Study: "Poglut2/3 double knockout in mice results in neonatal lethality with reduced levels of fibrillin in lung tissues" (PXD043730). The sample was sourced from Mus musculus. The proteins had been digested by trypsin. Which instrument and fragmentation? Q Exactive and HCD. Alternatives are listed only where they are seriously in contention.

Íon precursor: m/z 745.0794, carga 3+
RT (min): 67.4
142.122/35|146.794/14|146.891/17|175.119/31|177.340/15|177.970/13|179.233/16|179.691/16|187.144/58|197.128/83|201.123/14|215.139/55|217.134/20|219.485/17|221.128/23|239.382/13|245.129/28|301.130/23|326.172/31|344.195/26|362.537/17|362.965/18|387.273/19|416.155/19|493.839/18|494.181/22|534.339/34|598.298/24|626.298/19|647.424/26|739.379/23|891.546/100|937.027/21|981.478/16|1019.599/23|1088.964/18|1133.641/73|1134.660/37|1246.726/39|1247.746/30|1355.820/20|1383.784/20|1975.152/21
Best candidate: LTFPLDYHLNQPFLFVLR
Match confidence: 70%
Lower-ranked matches: LTFPLDYHLNQPFIFVLR (25%)
Peak assignments for the leading candidate: 175.12 = y1, 187.14 = a2, 197.13 = b2-H2O, 215.14 = b2, 217.13 = internal FP-CO, 245.13 = internal FP, 301.13 = internal YH, 326.17 = internal PLD, 344.20 = b3-H2O, 387.27 = y3, 416.16 = internal DYH, 534.34 = y4, 647.42 = y5, 739.38 = internal PLDYHL, 891.55 = y7, 1019.60 = y8, 1133.64 = y9, 1246.73 = y10, 1383.78 = y11